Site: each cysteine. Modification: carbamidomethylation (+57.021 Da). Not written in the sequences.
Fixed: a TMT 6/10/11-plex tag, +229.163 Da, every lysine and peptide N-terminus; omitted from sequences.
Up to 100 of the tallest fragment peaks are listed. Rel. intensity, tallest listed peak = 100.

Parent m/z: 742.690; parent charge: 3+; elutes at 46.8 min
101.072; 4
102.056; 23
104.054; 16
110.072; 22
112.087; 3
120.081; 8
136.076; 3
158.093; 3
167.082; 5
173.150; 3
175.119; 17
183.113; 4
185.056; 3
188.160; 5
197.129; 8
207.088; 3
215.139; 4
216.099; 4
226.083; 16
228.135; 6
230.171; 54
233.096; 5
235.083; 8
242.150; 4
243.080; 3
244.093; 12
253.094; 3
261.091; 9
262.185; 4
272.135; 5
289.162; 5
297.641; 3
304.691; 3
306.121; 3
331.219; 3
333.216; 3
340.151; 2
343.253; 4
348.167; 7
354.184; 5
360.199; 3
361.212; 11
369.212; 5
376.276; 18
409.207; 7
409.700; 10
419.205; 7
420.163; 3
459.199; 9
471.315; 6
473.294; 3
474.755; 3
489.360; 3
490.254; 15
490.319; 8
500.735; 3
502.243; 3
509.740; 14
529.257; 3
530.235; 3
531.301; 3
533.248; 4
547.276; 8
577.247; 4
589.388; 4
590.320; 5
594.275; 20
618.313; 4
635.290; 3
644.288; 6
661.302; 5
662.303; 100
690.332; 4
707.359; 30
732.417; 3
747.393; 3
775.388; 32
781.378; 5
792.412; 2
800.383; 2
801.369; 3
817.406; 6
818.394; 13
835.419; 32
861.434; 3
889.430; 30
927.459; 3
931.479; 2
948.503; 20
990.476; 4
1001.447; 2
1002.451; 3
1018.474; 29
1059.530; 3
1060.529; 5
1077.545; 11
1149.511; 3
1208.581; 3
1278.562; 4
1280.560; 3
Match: MEGDLNEMEIQLN[Ammonia-loss]HANR (fair)
Precursor neutral mass: 2225.048 Da
Fragment matches: 175.12 is y1+, 289.16 is y2+, 360.20 is y3+, 594.28 is y5+, 297.64 is y5++, 707.36 is y6+, 354.18 is y6++, 835.42 is y7+, 948.50 is y8+, 474.76 is y8++, 1077.55 is y9+, 1208.58 is y10+, 361.21 is b1+, 490.25 is b2+, 547.28 is b3+, 662.30 is b4+, 775.39 is b5+, 889.43 is b6+, 1018.47 is b7+, 1149.51 is b8+, 1278.56 is b9+, 158.09 is y1-NH3+, 272.14 is y2-NH3+, 577.25 is y5-NH3+, 690.33 is y6-NH3+, 818.39 is y7-NH3+, 409.70 is y7-NH3++, 931.48 is y8-NH3+, 1059.53 is y9-H2O+, 644.29 is b4-H2O+, 1001.45 is b7-NH3+, 333.22 is a1+, 747.39 is a5+, 861.43 is a6+, 990.48 is a7+, 207.09 is int(N[Ammonia-loss]H-CO), 216.10 is int(NE-CO), 226.08 is int(NE-H2O), 228.14 is int(LN), 233.10 is int(EM-CO), 235.08 is int(N[Ammonia-loss]H), 242.15 is int(IQ), 243.08 is int(EM-H2O), 244.09 is int(NE), 261.09 is int(EM), 306.12 is int(N[Ammonia-loss]HA), 348.17 is int(LN[Ammonia-loss]H), 419.21 is int(LN[Ammonia-loss]HA), 420.16 is int(N[Ammonia-loss]HAN), 101.07 is imm(Q), 102.06 is imm(E), 104.05 is imm(M), 110.07 is imm(H), 112.09 is imm(R-NH3), 230.17 is tag ion, 1002.45 is b7-NH3+ iso1

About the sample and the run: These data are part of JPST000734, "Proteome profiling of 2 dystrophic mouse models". organism=Mus musculus. Sample conditions: strain: C57BL/6 background; material: tibialis anterior muscle; health: mixed: healthy and Duchenne muscular dystrophy models; multiplexed genotypes: wild type, mdx, mdx52 (3 mice each); fraction: IEF fraction 43. The protease here was trypsin. Acquired on Q Exactive with HCD.